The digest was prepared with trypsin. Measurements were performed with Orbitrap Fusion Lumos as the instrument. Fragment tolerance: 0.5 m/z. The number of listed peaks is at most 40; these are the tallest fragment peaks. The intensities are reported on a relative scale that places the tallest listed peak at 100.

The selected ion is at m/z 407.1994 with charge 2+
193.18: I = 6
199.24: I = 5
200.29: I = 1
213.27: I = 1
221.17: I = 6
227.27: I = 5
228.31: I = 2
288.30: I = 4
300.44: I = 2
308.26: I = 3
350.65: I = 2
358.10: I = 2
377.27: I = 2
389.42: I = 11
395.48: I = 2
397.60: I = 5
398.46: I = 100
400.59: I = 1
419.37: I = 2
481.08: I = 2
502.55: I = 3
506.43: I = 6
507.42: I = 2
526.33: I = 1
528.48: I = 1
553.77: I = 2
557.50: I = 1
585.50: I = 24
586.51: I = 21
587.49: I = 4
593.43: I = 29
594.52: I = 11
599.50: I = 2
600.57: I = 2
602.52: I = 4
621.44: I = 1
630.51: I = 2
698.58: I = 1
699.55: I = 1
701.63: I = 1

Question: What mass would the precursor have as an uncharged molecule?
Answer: By the relation M = (m/z − 1.00728) × 2, M is 812.384 Da.

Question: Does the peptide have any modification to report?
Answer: None to report.

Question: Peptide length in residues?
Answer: 7 residues in total.

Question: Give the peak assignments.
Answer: 288.30 y2+, 506.43 y4+, 593.43 y5+, 221.17 b2+, 308.26 b3+, 377.27 b4-H2O+, 193.18 a2+, 398.46 prec-H2O++, 507.42 y4+ M+1, 594.52 y5+ M+1

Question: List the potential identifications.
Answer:
  GYSSMLR (90%)

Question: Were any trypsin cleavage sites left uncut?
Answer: None.